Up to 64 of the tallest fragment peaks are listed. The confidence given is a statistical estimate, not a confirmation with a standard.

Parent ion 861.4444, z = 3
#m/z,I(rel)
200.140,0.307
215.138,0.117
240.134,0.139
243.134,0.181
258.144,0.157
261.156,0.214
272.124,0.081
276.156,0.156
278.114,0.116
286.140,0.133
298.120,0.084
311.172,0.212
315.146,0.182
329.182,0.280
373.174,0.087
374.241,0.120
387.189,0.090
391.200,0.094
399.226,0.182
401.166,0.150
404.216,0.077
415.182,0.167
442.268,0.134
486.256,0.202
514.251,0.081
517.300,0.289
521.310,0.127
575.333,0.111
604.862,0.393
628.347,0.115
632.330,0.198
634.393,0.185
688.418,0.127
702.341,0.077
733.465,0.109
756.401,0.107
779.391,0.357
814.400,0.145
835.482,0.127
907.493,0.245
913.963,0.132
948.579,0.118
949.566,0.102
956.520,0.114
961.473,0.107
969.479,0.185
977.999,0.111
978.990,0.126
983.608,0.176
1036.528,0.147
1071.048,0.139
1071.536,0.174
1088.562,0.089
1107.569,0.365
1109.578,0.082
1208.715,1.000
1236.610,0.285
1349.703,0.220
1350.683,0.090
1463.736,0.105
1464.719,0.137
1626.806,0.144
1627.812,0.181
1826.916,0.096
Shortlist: {"AKELWQSIYNLEAEKFDLQEK": "firm"}
Formula: C118H180N28O37
Precursor mass error: +1.9 ppm
Matched intensity: 49%
Bonds covered: 17 of 20
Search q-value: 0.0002
Protein: Troponin T, cardiac muscle (Tnnt2, H8WGD3)
Residues: 242-262
Species: Sus scrofa
Precursor neutral mass: 2581.311 Da
Assigned peaks: b(2) at 200.140, y(2)-18 at 258.144, y(2) at 276.156, int(YN) at 278.114, b(3)-18 at 311.172, int(WQ) at 315.146, b(3) at 329.182, y(3)-17 at 387.189, int(IYN) at 391.200, y(3) at 404.216, b(4) at 442.268, y(4) at 517.300, b(5) at 628.347, y(5) at 632.330, b(6) at 756.401, y(6) at 779.391, y(7) at 907.493, y(15)(2+) at 913.963, b(8) at 956.520, y(16)-17(2+) at 969.479, y(16)(2+) at 977.999, y(8) at 1036.528, y(17)(2+) at 1071.048, y(9) at 1107.569, y(10) at 1236.610, y(11) at 1349.703, y(12) at 1463.736, y(13) at 1626.806, y(13) iso1 at 1627.812, y(15) at 1826.916
Probable co-eluting peptide: IEDGVPQHLVLFLGGK, charge 2, m/z 861.49; its peaks: b(2) at 243.134, y(3) at 261.156, y(4) at 374.241, b(4) at 415.182, b(5) at 514.251, y(5) at 521.310, y(6) at 634.393, y(7) at 733.465, y(9) at 983.608, y(11) at 1208.715

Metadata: The sample was obtained from Sus scrofa domesticus. Conditions of this sample: material: decellularized heart extracellular matrix hydrogel. Protein cleavage by trypsin. Acquired on Q Exactive HF with HCD.